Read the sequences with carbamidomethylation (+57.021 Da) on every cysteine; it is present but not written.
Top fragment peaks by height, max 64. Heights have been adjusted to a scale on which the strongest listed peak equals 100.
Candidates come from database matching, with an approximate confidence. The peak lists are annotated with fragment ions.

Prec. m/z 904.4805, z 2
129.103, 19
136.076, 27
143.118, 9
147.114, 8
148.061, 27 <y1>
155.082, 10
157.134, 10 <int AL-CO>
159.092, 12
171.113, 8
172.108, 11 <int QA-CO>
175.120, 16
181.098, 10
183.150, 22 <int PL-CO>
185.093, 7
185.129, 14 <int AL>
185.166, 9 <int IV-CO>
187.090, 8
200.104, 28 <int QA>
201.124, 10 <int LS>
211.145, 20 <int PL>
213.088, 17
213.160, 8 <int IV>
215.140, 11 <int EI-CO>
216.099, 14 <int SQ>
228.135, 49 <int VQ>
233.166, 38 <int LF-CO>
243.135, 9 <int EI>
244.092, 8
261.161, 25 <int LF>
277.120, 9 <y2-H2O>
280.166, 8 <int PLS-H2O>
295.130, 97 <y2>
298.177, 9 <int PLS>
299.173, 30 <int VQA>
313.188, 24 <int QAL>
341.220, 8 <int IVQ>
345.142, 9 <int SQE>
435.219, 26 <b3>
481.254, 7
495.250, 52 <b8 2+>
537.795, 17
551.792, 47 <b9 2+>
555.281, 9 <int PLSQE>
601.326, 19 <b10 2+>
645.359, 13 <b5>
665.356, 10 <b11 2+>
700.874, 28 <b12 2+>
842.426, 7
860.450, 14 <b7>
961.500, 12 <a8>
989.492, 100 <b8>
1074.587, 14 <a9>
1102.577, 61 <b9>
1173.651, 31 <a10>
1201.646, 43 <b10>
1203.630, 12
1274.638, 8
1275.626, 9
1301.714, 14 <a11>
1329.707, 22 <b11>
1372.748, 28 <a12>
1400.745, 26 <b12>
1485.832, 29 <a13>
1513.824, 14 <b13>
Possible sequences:
#1 FMRPLSQEIVQALFE	99%
Theoretical neutral mass: 1806.9338 Da; Share of listed intensity explained: 83%; Bond coverage: 10 of 14; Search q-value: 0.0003; Species: Kuenenia stuttgartiensis; Observed mass: 1806.946 Da

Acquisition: Organisms in this study: Candidatus Kuenenia stuttgartensis and Candidatus Brocadia sapporoensis. The sample: material: enrichment culture biomass. Digestion: trypsin. Acquisition: HCD on Q Exactive.